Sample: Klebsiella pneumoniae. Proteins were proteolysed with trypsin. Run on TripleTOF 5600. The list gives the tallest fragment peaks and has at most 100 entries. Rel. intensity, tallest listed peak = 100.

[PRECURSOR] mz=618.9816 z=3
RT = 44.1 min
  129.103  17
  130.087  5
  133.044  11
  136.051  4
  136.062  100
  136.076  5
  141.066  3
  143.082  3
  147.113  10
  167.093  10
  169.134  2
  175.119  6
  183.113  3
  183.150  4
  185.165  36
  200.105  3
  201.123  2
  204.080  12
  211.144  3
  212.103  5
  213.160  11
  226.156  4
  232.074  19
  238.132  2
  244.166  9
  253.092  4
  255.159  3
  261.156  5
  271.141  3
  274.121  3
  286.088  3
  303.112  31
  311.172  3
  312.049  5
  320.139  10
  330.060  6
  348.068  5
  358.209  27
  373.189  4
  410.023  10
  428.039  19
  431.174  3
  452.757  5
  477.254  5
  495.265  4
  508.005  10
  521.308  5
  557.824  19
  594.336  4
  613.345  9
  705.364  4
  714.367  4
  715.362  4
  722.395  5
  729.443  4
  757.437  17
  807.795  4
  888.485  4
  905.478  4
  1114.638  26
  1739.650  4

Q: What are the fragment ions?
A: 129.103 y1-H2O+, 130.087 y1-NH3+, 133.044 C(cam) immonium, 147.113 y1+, 185.165 a2+, 213.160 b2+, 261.156 y2+, 271.141 internal AAQ, 303.112 internal C(+57.02)AA, 358.209 y3+, 373.189 b3+, 431.174 internal C(+57.02)AAQ, 452.757 y8-H3PO4++, 477.254 y4-H2O+, 495.265 y4+, 557.824 y10-H3PO4++, 594.336 y5+, 705.364 y6-NH3+, 722.395 y6+, 1114.638 y10-H3PO4+

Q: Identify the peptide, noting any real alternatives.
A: VLC(+57.02)AAQPLS(+79.97)IQVHPNK (confidence 99%)

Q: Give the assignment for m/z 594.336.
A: Ion: y5+. m/z: 594.336. Corresponds to the last 5 residues (VHPNK), charge 1+.

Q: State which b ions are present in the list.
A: b2 and b3.

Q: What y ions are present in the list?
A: y1, y2, y3, y4, y5 and y6.

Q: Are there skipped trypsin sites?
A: No.